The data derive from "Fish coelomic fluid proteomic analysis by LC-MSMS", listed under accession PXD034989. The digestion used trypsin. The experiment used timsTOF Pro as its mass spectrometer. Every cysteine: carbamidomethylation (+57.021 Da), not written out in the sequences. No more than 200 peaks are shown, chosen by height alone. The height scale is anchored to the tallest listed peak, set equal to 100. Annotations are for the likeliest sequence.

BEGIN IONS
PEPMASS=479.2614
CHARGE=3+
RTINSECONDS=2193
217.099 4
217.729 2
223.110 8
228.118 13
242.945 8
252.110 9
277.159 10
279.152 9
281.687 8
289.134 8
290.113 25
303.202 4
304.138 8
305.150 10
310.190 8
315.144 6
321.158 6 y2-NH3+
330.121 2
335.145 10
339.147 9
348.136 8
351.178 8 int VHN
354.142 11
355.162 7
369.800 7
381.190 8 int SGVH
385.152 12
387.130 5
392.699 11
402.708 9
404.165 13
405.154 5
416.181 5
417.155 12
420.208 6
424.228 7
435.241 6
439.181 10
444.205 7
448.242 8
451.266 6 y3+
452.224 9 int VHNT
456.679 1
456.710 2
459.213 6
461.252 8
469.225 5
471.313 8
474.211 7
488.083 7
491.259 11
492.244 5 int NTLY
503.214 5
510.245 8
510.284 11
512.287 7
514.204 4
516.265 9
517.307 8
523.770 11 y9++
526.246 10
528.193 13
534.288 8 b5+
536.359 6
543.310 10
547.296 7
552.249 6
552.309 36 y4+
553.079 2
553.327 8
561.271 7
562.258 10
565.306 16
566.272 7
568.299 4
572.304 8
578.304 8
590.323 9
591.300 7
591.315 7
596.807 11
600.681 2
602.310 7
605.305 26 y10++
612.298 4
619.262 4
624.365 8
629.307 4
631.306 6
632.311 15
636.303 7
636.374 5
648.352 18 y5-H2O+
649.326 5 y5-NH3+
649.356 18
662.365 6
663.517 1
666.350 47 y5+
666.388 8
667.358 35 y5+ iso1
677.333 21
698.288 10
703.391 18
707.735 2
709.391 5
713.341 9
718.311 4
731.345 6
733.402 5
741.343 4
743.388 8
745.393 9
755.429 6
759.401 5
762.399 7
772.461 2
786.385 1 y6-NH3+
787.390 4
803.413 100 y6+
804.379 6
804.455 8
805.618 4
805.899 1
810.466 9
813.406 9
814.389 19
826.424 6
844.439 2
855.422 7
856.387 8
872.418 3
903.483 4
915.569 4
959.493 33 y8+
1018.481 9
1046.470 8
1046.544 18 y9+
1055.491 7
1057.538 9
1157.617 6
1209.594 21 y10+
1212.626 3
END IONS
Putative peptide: IIYSGVHNTLYR
Conf.: near certain, 99%
Runners-up: none in contention
Modifications: none
Theoretical neutral mass: 1434.7619 Da
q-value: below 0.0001
Order not shown by the fragments: L10-R12